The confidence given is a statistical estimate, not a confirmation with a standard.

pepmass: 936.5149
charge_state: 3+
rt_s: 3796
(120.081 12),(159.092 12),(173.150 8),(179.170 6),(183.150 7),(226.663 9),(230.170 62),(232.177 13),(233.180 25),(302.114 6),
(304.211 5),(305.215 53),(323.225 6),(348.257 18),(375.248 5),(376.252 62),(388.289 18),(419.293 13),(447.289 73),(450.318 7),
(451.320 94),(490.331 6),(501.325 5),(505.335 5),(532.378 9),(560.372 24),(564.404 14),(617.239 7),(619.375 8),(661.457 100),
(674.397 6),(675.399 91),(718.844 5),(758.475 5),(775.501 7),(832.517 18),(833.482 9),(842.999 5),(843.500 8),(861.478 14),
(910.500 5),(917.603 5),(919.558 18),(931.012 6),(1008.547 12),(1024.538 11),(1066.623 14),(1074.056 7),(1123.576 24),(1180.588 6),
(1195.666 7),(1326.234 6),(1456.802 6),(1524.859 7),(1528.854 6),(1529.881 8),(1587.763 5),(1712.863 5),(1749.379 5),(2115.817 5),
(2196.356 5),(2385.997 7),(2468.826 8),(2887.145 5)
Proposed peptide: [TMTpro]-AAIDWFDGK[TMTpro]EFSGNPIK[TMTpro]
Posterior probability: 0.99
PTMs: a TMTpro tag on the N-terminus, a TMTpro tag on K9 and a TMTpro tag on K17; Molecular formula: C112[13C]21H202N24[15N]6O35; Monoisotopic mass: 2806.5476 Da; Precursor mass error: -8.8 ppm; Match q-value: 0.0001; From protein: RNA-binding protein FUS (FUS, P35637); Residues: 349-365; Observed mass: 2806.523 Da
Marked peaks: 451.320 y1; 564.404 y2; 661.457 y3; 775.501 y4; 832.517 y5; 919.558 y6; 1066.623 y7; 1195.666 y8; 842.999 y10^2; 376.252 b1; 447.289 b2; 560.372 b3; 675.399 b4; 861.478 b5; 1008.547 b6; 1123.576 b7; 1180.588 b8; 1074.056 b14^2; 758.475 y4-NH3; 348.257 a1; 419.293 a2; 532.378 a3; 833.482 a5; 302.114 int. DW; 490.331 int. GK[TMTpro]; 619.375 int. GK[TMTpro]E; 120.081 imm. F; 159.092 imm. W; 305.215 whole tag; 843.500 y10^2 13C

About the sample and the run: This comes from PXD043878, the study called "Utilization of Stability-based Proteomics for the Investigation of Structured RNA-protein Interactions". The biological source of the sample is Homo sapiens. Sample conditions: strain: LNCaP; material: nuclear lysate. The digest was prepared with trypsin. Instrument used: Orbitrap Exploris 480. Fragmentation used: HCD.